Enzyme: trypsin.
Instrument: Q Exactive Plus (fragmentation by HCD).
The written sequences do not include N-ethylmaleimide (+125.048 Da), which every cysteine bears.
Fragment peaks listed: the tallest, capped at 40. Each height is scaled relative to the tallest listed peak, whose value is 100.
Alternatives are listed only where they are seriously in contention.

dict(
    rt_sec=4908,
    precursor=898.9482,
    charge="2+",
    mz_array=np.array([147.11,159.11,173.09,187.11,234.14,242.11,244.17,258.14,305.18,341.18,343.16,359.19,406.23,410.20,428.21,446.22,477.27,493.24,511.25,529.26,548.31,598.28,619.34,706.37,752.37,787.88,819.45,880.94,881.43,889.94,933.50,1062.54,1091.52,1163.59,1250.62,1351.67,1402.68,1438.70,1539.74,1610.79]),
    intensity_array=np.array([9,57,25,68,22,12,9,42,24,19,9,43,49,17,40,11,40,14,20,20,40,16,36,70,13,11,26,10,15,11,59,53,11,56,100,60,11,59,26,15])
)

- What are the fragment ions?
  y1+ = 147.11, y2+ = 234.14, y3+ = 305.18, y4+ = 406.23, y5+ = 477.27, y6+ = 548.31, y7+ = 619.34, y8+ = 706.37, y9+ = 819.45, y10+ = 933.50, y11+ = 1062.54, y12+ = 1163.59, y13+ = 1250.62, y14+ = 1351.67, y15+ = 1438.70, y16+ = 1539.74, y17+ = 1610.79, b2+ = 187.11, b3+ = 258.14, b4+ = 359.19, b5+ = 446.22, b11+ = 1091.52, b4-H2O+ = 341.18, b5-H2O+ = 428.21, b6-H2O+ = 529.26, a2+ = 159.11, p-H2O++ = 889.94, int(AT) = 173.09

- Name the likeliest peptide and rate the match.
  SVATSTSTENLSAAATASK
Confidence: 99%
Other contenders: none